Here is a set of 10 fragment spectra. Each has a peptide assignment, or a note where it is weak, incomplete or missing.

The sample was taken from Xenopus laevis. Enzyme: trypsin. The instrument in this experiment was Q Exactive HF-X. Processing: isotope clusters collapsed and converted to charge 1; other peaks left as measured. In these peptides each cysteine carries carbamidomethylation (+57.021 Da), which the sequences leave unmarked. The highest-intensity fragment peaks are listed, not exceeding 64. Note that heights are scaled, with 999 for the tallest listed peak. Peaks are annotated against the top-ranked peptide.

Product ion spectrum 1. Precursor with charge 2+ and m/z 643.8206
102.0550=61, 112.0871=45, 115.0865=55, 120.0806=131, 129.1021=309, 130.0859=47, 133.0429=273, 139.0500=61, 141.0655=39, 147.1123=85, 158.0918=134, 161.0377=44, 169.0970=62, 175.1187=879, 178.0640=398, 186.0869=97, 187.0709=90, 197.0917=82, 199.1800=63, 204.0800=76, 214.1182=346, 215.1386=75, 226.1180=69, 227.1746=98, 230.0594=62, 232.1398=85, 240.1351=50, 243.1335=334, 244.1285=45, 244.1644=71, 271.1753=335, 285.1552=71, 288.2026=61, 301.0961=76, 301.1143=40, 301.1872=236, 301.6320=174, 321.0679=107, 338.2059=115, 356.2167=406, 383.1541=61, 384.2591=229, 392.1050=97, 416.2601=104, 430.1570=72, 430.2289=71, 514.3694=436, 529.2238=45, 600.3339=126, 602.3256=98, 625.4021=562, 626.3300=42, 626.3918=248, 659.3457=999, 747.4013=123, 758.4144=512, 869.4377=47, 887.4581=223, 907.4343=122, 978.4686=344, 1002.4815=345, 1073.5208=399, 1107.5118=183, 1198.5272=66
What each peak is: none made
Putative peptide: no reliable match
Precursor neutral mass: 1285.627 Da

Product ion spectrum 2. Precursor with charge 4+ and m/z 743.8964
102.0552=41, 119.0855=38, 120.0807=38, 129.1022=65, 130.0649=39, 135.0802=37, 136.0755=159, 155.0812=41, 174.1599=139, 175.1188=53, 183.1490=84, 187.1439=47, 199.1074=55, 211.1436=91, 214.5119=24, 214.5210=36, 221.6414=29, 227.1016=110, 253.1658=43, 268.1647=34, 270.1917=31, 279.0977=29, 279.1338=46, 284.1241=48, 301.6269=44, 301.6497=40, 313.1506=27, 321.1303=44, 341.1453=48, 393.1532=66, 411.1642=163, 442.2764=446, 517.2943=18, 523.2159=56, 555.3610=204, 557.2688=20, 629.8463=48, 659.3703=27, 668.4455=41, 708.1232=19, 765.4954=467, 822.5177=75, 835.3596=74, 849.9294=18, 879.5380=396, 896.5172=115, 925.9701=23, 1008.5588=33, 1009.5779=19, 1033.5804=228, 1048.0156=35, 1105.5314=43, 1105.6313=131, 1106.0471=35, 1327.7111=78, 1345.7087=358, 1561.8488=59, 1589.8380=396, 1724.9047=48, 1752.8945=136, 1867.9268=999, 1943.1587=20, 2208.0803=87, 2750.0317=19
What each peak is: 175.12 y1, 442.28 y4, 221.64 y4²⁺, 555.36 y5, 668.45 y6, 765.50 y7, 822.52 y8, 879.54 y9, 1105.63 y11, 270.19 b2, 896.52 b8, 1033.58 b9, 517.29 b9²⁺, 629.85 b11²⁺, 1345.71 b12, 1589.84 b14, 1752.89 b15, 1867.93 b16, 2208.08 b20, 253.17 b2-NH3, 1327.71 b12-H2O, 1561.85 a14, 1724.90 a15, 155.08 internal-GP, 183.15 internal-PL-CO, 199.11 internal-PE-CO, 211.14 internal-PL, 227.10 internal-PE, 268.16 internal-GPI, 279.10 internal-YD, 284.12 internal-PEG, 313.15 internal-PQS, 341.15 internal-PEGG, 523.22 internal-PFYD, 557.27 internal-PQSPF, 102.06 imm E, 120.08 imm F, 136.08 imm Y
Putative peptide: IRPLTSLDHPQSPFYDPEGGPIIPVAR
Est. probability: 99%
Other candidates: nothing close
Mass error: +0.3 ppm
Intensity explained: 82%
Bond coverage: 15 of 26
Source protein: Spondin-1 (spon1.L, A0A974D1D6)
Precursor neutral mass: 2971.556 Da

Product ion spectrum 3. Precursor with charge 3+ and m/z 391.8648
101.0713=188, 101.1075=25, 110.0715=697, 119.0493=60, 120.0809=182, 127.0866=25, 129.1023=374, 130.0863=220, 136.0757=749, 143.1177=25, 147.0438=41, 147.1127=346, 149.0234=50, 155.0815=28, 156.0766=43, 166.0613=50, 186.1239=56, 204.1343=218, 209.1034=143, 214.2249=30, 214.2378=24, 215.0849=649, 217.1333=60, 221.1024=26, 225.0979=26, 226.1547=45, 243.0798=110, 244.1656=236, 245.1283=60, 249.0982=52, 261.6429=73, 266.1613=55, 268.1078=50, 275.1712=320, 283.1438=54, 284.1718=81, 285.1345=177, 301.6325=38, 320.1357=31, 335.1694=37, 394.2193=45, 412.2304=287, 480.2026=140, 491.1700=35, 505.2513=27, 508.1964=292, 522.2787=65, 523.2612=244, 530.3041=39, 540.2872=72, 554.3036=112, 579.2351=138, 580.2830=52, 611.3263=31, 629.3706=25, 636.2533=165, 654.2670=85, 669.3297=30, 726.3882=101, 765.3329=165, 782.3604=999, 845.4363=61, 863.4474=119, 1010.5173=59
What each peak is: 147.11 y1, 284.17 y2, 726.39 y6, 863.45 y7, 1010.52 y8, 129.10 y1-H2O, 130.09 y1-NH3, 266.16 y2-H2O, 845.44 y7-H2O, 283.14 a2, 101.07 imm Q, 101.11 imm K, 110.07 imm H, 120.08 imm F, 136.08 imm Y
Putative peptide: YFHSQNIHK
Est. probability: 90%
Other candidates: nothing close
Mass error: -0.1 ppm
Intensity explained: 36%
Bond coverage: 5 of 8
Precursor neutral mass: 1172.573 Da

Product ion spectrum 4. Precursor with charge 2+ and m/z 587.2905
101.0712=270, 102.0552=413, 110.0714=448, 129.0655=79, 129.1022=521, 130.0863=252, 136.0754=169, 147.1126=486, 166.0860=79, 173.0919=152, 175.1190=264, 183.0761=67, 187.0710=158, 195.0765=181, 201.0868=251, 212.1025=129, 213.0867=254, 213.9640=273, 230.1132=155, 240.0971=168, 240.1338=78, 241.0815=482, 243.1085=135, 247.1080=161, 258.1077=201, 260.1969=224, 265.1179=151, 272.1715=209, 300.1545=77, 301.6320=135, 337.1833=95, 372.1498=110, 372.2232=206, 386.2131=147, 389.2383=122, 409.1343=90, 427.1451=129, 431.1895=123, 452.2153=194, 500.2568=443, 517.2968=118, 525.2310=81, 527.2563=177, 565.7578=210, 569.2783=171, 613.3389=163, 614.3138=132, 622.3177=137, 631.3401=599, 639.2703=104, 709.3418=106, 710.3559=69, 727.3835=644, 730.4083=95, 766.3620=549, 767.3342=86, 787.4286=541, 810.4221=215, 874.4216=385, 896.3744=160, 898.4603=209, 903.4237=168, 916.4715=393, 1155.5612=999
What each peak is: 147.11 y1, 260.20 y2, 389.24 y3, 517.30 y4, 631.34 y5, 730.41 y6, 787.43 y7, 916.47 y8, 258.11 b2, 129.10 y1-H2O, 130.09 y1-NH3, 614.31 y5-NH3, 898.46 y8-H2O, 240.10 b2-H2O, 241.08 b2-NH3, 427.15 b4-NH3, 525.23 b5-H2O, 639.27 b6-H2O, 767.33 b7-H2O, 896.37 b8-H2O, 101.07 a1, 230.11 a2, 372.15 internal-NQE, 102.06 imm E
Putative peptide: QEEGVNQELK
Est. probability: 99%
Other candidates: nothing close
Mass error: -0.8 ppm
Intensity explained: 41%
Bond coverage: 8 of 9
Precursor neutral mass: 1172.566 Da

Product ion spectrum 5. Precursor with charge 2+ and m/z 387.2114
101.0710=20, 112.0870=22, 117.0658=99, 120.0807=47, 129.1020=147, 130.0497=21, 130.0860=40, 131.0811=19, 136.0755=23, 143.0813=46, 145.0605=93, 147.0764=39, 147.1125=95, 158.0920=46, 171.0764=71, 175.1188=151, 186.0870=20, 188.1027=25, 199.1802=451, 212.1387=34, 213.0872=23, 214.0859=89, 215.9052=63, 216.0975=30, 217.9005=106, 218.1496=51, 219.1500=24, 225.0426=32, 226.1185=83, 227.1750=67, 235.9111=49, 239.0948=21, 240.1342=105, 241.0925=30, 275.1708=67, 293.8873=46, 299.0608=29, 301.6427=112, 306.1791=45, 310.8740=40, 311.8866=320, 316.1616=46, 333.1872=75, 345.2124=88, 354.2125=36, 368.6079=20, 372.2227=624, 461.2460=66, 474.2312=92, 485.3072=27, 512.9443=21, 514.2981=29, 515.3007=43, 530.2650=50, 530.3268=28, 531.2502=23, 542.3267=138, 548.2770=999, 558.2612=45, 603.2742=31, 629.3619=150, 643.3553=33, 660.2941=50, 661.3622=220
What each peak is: 147.11 y1, 218.15 y2, 275.17 y3, 372.22 y4, 485.31 y5, 542.33 y6, 629.36 y7, 145.06 b2, 129.10 y1-H2O, 130.09 y1-NH3, 354.21 y4-H2O, 306.18 y7-H2O²⁺, 117.07 a2, 226.12 internal-PGA
Putative peptide: GSSGLPGAK
Est. probability: 99%
Other candidates: nothing close
Mass error: +0.4 ppm
Intensity explained: 29%
Bond coverage: 7 of 8
Precursor neutral mass: 772.408 Da

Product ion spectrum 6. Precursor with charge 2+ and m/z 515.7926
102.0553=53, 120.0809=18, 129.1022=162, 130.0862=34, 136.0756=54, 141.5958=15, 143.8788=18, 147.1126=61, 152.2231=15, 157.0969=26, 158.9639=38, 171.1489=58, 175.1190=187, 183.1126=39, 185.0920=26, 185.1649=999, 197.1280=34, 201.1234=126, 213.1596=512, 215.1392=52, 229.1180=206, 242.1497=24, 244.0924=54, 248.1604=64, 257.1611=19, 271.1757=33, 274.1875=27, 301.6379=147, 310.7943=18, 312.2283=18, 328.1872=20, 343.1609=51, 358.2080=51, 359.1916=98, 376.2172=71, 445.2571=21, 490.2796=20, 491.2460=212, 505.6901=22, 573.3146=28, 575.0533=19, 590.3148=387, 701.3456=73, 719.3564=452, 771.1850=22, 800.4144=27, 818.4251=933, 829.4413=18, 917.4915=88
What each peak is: 147.11 y1, 248.16 y2, 376.22 y3, 491.25 y4, 590.31 y5, 719.36 y6, 818.43 y7, 917.49 y8, 213.16 b2, 312.23 b3, 129.10 y1-H2O, 130.09 y1-NH3, 358.21 y3-H2O, 359.19 y3-NH3, 701.35 y6-H2O, 800.41 y7-H2O, 185.16 a2, 201.12 internal-VE-CO, 229.12 internal-VE, 244.09 internal-DQ, 328.19 internal-VVE, 343.16 internal-VDQ, 102.06 imm E
Putative peptide: LVVEVDQTK
Est. probability: 99%
Other candidates: nothing close
Mass error: +0.0 ppm
Intensity explained: 83%
Bond coverage: 8 of 8
Source protein: Hyaluronan and proteoglycan link protein 1 (XELAEV_18008103mg, A0A974E1Z4)
Precursor neutral mass: 1029.571 Da

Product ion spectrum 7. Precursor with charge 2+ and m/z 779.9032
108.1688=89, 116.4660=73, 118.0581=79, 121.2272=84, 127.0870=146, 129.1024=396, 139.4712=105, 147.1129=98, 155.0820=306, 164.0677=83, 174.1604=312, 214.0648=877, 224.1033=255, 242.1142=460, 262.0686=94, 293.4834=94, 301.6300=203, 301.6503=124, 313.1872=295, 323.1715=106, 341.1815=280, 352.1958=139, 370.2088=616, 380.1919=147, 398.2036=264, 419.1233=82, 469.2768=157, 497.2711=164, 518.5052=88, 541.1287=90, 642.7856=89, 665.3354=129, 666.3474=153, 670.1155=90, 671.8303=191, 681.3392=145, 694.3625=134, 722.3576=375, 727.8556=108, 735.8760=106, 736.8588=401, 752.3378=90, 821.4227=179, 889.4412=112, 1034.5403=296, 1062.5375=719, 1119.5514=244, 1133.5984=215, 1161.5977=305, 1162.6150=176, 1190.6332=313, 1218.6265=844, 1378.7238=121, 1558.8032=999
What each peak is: none made
Putative peptide: not identified
Precursor neutral mass: 1557.792 Da

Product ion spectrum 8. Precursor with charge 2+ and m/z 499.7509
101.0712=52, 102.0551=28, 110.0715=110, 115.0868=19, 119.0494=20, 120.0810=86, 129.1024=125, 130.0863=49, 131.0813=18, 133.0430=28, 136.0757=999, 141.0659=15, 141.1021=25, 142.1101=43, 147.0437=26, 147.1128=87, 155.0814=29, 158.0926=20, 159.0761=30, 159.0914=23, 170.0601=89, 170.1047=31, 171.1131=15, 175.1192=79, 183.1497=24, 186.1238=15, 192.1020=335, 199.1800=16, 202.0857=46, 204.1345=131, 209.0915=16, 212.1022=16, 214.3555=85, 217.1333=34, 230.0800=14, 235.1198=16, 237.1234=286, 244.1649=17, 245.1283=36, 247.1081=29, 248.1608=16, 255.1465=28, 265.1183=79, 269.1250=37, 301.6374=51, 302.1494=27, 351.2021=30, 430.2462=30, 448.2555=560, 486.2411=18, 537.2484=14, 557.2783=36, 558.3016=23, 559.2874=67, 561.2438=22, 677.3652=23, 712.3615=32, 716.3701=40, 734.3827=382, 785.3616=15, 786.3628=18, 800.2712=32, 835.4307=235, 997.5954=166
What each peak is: 147.11 y1, 204.13 y2, 351.20 y3, 448.26 y4, 677.37 y6, 734.38 y7, 835.43 y8, 265.12 b2, 129.10 y1-H2O, 130.09 y1-NH3, 186.12 y2-H2O, 430.25 y4-H2O, 559.29 y5-NH3, 716.37 y7-H2O, 247.11 b2-H2O, 237.12 a2, 131.08 internal-TG-CO, 141.07 internal-TG-H2O, 159.08 internal-TG, 217.13 internal-PF-CO, 245.13 internal-PF, 302.15 internal-PFG, 101.07 imm Q, 120.08 imm F, 136.08 imm Y
Putative peptide: YTGTQPFGK
Est. probability: 98%
Other candidates: nothing close
Mass error: +0.4 ppm
Intensity explained: 67%
Bond coverage: 7 of 8
Source protein: Thrombospondin-1 (XELAEV_18040146mg, A0A974C964)
Precursor neutral mass: 997.487 Da

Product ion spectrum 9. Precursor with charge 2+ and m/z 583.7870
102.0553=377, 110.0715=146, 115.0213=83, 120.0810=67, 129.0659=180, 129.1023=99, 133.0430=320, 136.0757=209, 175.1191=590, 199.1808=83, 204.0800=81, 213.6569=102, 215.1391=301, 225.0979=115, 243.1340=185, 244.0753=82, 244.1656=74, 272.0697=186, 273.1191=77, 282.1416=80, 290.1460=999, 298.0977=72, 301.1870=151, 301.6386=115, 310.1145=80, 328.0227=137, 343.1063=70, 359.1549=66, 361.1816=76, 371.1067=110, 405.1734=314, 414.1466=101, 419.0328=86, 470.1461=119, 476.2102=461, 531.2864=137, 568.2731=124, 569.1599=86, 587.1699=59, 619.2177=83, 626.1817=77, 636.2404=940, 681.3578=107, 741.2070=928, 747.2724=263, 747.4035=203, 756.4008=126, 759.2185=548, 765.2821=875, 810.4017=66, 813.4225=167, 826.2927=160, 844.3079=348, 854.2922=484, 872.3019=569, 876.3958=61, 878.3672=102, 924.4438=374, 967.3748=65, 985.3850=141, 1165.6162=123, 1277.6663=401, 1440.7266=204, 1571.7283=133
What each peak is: 175.12 y1, 568.27 y4, 681.36 y5, 810.40 y6, 924.44 y7, 243.13 b2, 215.14 a2, 102.06 imm E, 136.08 imm Y
Putative peptide: LENEIETYR
Est. probability: 85%
Other candidates: nothing close
Mass error: -1.8 ppm
Intensity explained: 16%
Bond coverage: 5 of 8
Precursor neutral mass: 1165.559 Da

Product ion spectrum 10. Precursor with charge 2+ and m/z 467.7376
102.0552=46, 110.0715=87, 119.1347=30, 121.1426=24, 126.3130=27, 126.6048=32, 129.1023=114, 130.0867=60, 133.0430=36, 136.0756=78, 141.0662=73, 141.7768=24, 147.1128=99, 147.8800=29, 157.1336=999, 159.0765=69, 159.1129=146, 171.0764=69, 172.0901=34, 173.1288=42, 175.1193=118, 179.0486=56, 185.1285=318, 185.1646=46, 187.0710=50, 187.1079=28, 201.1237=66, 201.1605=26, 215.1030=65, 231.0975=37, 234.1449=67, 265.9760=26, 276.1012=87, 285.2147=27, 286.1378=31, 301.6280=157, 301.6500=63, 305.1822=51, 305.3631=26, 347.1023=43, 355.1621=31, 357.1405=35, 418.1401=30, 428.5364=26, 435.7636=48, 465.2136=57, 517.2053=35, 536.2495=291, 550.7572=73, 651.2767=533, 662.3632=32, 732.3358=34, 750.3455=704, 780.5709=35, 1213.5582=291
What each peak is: 147.11 y1, 234.14 y2, 305.18 y3, 465.21 y4, 536.25 y5, 651.28 y6, 750.35 y7, 185.13 b2, 129.10 y1-H2O, 130.09 y1-NH3, 732.34 y7-H2O, 157.13 a2, 141.07 internal-AS-H2O, 159.08 internal-AS, 187.07 internal-DA, 187.11 internal-VD-CO, 215.10 internal-VD, 286.14 internal-VDA, 347.10 internal-DAC, 418.14 internal-DACA, 133.04 imm C(cam)
Putative peptide: AIVDACASK
Est. probability: 99%
Other candidates: nothing close
Mass error: +1.8 ppm
Intensity explained: 65%
Bond coverage: 7 of 8
Precursor neutral mass: 933.461 Da